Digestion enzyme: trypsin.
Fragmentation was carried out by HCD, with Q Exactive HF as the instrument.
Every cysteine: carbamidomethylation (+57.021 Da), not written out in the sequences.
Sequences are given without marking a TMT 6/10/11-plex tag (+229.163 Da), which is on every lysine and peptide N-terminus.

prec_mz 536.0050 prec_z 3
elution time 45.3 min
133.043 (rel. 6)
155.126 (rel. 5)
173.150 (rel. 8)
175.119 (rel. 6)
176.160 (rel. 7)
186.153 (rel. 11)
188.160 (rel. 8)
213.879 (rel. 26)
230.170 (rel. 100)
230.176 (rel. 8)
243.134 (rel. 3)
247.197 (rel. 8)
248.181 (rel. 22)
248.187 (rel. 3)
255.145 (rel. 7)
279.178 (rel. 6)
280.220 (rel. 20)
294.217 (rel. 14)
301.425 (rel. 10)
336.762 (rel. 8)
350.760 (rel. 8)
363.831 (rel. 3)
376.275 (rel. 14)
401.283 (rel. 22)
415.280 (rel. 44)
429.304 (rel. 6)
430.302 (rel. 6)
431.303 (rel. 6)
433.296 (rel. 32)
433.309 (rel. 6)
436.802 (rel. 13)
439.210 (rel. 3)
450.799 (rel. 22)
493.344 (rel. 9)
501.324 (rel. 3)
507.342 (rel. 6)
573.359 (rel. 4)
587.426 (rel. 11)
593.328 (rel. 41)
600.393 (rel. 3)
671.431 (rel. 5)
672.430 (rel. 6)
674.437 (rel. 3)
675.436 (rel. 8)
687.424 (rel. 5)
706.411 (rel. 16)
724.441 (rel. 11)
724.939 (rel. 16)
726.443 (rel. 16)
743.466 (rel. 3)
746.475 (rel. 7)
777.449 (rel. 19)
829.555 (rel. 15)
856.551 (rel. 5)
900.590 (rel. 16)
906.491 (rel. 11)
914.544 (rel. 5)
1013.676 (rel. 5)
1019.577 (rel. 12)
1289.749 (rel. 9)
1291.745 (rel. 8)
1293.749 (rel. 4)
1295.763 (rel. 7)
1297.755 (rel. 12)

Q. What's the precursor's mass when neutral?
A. 1604.993 Da, obtained as 3 × (m/z − 1.00728).

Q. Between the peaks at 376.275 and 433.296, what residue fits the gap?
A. Measured gap 57.021 versus residue mass 57.021: a match to glycine (G).

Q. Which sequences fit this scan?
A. {"KLEALCGK": "99%"}

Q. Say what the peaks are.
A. 133.043 imm. C(cam), 230.170 intact tag, 294.217 b1 2+, 350.760 b2 2+, 376.275 y1, 415.280 b3 2+, 433.296 y2, 450.799 b4 2+, 507.342 b5 2+, 587.426 b1, 593.328 y3, 706.411 y4, 777.449 y5, 829.555 b3, 900.590 b4, 906.491 y6, 1013.676 b5, 1019.577 y7

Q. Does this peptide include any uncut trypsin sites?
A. Missed sites: 1, after K1.